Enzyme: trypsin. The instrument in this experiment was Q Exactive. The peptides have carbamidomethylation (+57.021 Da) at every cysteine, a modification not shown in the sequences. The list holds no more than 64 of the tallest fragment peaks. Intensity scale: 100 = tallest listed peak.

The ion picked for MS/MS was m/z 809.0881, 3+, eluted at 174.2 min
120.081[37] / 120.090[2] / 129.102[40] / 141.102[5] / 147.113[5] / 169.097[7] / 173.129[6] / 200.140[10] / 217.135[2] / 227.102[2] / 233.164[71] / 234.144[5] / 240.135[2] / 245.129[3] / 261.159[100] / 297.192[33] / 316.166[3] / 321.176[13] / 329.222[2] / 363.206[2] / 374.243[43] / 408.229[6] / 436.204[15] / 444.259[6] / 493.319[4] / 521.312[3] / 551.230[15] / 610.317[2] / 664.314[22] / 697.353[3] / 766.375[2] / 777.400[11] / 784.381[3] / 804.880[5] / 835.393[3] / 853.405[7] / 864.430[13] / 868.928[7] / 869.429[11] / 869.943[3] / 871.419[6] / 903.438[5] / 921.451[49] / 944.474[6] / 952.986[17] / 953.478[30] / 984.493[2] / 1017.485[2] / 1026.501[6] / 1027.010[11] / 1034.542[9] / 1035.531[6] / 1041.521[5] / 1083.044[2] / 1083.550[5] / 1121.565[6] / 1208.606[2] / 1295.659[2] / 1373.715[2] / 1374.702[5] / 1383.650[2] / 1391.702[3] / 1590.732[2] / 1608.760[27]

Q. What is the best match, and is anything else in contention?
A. LFLFPAKPESSSSLGSLLDDSSK, 99%

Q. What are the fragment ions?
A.
- 147.113: y1
- 234.144: y2
- 321.176: y3
- 436.204: y4
- 551.230: y5
- 664.314: y6
- 777.400: y7
- 864.430: y8
- 921.451: y9
- 1034.542: y10
- 1121.565: y11
- 1208.606: y12
- 1608.760: y16
- 804.880: y16²⁺
- 868.928: y17²⁺
- 1026.501: y20²⁺
- 1083.044: y21²⁺
- 261.159: b2
- 374.243: b3
- 521.312: b4
- 129.102: y1-H2O
- 903.438: y9-H2O
- 1590.732: y16-H2O
- 1373.715: b13-H2O
- 1374.702: b13-NH3
- 233.164: a2
- 493.319: a4
- 141.102: internal PA-CO
- 169.097: internal PA
- 200.140: internal AK
- 217.135: internal FP-CO
- 227.102: internal PE
- 245.129: internal FP
- 297.192: internal PAK
- 316.166: internal FPA
- 408.229: internal FLF
- 444.259: internal FPAK
- 610.317: internal PAKPES
- 120.081: immonium F
- 869.429: y17²⁺ iso1
- 1027.010: y20²⁺ iso1
- 1083.550: y21²⁺ iso1

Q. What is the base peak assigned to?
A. The ion observed at m/z 261.159 is b2. It represents the first 2 residues (LF), charge 1+.

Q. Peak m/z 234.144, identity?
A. Peak m/z 234.144 -> y2: the last 2 residues (SK), charge 1+.

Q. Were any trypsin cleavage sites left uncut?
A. Missed cleavages: none.